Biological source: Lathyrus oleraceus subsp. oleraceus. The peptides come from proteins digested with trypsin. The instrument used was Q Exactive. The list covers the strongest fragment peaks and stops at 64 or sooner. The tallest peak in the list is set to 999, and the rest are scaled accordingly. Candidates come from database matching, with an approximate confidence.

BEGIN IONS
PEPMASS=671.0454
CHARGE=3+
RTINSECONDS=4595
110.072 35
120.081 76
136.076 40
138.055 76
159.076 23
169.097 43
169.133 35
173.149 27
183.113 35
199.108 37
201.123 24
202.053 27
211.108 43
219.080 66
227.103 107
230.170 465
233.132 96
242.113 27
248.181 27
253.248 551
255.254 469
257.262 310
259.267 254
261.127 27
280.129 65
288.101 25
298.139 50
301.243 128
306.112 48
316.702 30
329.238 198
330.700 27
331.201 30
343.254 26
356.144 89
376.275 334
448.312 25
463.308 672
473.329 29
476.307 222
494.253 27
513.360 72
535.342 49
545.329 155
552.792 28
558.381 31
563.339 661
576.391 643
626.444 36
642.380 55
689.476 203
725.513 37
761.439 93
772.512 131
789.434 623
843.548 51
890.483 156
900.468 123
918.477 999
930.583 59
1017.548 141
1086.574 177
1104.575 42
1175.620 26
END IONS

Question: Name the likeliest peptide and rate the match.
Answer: (tmt)-VFSPEEVSAM(ox)ILSK(tmt), probability 99%

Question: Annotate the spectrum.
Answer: y1 +K(tmt) at 376.275 | y2 +S at 463.308 | y3 +L at 576.391 | y4 +I at 689.476 | b1 +(tmt)-V at 329.238 | b2 +F at 476.307 | b3 +S at 563.339 | b5 +PE at 789.434 | b6 +E at 918.477 | b7 +V at 1017.548 | b8 +S at 1104.575 | b9 +A at 1175.620 | y3-18 at 558.381 | y5-64 at 772.512 | y6-64 at 843.548 | y7-64 at 930.583 | b3-18 at 545.329 | b4-18 at 642.380 | b6-18 at 900.468 | b8-18 at 1086.574 | a1 at 301.243 | a2 at 448.312 | a3 at 535.342 | a5 at 761.439 | a6 at 890.483 | int(SA) at 159.076 | int(LS-18) at 183.113 | int(PE-28) at 199.108 | int(LS) at 201.123 | int(AM(ox)) at 219.080 | int(PE) at 227.103 | int(M(ox)I-28) at 233.132 | int(M(ox)I) at 261.127 | int(SAM(ox)-18) at 288.101 | int(SAM(ox)) at 306.112 | int(PEE) at 356.144 | imm. F at 120.081 | intact tag at 230.170

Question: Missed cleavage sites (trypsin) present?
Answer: No site was missed.

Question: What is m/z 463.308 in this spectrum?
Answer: Peak m/z 463.308 -> y2: the last 2 residues (SK), charge 1+.